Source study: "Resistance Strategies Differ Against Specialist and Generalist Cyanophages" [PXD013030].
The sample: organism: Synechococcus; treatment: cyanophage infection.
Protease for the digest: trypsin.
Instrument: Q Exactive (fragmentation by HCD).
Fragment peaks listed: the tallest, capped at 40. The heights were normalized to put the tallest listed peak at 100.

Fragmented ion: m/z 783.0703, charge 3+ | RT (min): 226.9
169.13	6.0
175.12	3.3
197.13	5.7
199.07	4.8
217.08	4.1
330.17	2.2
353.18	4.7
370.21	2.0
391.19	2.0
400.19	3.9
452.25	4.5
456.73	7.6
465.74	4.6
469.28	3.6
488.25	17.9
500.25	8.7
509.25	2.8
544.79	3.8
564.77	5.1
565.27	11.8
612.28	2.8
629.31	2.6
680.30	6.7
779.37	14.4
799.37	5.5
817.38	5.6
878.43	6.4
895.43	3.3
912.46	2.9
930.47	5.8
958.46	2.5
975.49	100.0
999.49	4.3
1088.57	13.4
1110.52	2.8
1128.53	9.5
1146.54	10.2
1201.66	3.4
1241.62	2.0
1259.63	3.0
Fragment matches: 175.12 y1 +R, 565.27 y4 +NFE, 680.30 y5 +D, 779.37 y6 +V, 878.43 y7 +V, 975.49 y8 +P, 488.25 y8 2+, 1088.57 y9 +L, 544.79 y9 2+, 1201.66 y10 +I, 370.21 b3 +QQL, 469.28 b4 +V, 629.31 b5 +C[+57.0215], 817.38 b7 +ST, 930.47 b8 +L, 1146.54 b10 +SE, 1259.63 b11 +I, 958.46 y8-NH3, 353.18 b3-NH3, 452.25 b4-NH3, 612.28 b5-NH3, 799.37 b7-H2O, 912.46 b8-H2O, 999.49 b9-H2O, 1128.53 b10-H2O, 1241.62 b11-H2O, 169.13 internal PV-CO, 197.13 internal PV, 199.07 internal SE-H2O, 217.08 internal SE, 330.17 internal LSE
Suggested sequence: QQLVC[+57.0215]STLSEILPVVDNFER
Reliability: confident
Modified residues: carbamidomethylation on C5
Theoretical neutral mass: 2346.1889 Da
Mass error: +0.1 ppm
Share of listed intensity explained: 87%
Order taken from the database: Q1-L3, S6-T7, S9-E10, N17-E19